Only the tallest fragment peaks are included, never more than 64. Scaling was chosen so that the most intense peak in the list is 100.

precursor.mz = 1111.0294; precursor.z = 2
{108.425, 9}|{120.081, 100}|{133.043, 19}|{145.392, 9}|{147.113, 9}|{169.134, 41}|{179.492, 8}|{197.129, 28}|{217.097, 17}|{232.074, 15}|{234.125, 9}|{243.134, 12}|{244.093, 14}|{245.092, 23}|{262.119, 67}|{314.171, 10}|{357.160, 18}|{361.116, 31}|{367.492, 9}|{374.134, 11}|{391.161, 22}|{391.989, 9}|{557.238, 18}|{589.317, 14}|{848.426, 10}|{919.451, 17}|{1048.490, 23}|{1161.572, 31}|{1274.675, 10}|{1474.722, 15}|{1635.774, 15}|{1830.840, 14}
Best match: FNEPVC[+57.0215]AELLEAC[+57.0215]VAELEK
Estimated probability: 99%
PTMs: carbamidomethylation on C6 and carbamidomethylation on C13; Explained intensity: 86%; Backbone bonds with an ion: 10 of 18; Organism: Cupriavidus necator; Order not fixed by the main ion series: F1-N2, P4-C6, A7-E8, C13-V14, A15-E18
Assignments: 120.081 (immonium F); 133.043 (immonium C(cam)); 147.113 (y1); 169.134 (int. PV-28); 197.129 (int. PV); 232.074 (int. C[+57.0215]A); 234.125 (a2); 243.134 (int. EL); 244.093 (int. NE); 245.092 (b2-17); 262.119 (b2); 314.171 (int. AEL); 357.160 (int. PVC[+57.0215]); 361.116 (int. C[+57.0215]AE); 374.134 (b3-17); 391.161 (b3); 557.238 (int. PVC[+57.0215]AE); 589.317 (y5); 848.426 (y7); 919.451 (y8); 1048.490 (y9); 1161.572 (y10); 1274.675 (y11); 1474.722 (y13)

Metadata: Sampled organism(s): Cupriavidus necator H16. Conditions of this sample: strain: Re2058/pCB113 (derived from H16); material: promoter pull-down eluate from crude protein extract; medium: mineral salts medium with canola oil and urea; treatment: promoter DNA pull-down. Protease: trypsin. For these measurements the instrument was Q Exactive HF. Charge deconvolution was applied to those fragments whose charge was readable.